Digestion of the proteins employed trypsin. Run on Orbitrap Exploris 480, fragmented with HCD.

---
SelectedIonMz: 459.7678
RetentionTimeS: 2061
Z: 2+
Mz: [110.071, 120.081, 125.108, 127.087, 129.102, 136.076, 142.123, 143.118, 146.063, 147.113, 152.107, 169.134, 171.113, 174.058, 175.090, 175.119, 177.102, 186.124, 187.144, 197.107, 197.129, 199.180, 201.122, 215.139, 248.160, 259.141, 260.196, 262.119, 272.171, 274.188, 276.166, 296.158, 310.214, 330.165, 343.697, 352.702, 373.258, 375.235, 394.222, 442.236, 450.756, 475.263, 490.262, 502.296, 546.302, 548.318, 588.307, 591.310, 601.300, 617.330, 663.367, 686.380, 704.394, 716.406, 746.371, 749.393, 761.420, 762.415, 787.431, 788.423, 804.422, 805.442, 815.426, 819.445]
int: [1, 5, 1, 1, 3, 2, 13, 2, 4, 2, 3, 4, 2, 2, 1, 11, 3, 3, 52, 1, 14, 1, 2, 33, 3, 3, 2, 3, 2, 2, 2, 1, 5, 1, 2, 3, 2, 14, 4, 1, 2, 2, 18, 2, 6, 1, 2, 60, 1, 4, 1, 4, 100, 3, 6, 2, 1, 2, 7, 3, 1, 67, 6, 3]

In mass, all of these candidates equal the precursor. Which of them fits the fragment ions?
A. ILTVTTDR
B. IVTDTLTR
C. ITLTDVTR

C, peptide ITLTDVTR. Totals of matched b and y ions: 4 for A, 3 for B and 10 for C.

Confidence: 99%
Identified fragments: 175.119 (y1 +R); 276.166 (y2 +T); 375.235 (y3 +V); 490.262 (y4 +D); 591.310 (y5 +T); 296.158 (y5^2+); 704.394 (y6 +L); 352.702 (y6^2+); 805.442 (y7 +T); 215.139 (b2 +IT); 259.141 (y2-NH3); 686.380 (y6-H2O); 343.697 (y6-H2O^2+); 787.431 (y7-H2O); 788.423 (y7-NH3); 394.222 (y7-H2O^2+); 197.129 (b2-H2O); 310.214 (b3-H2O); 187.144 (a2); 201.122 (internal-VT); 330.165 (internal-LTD)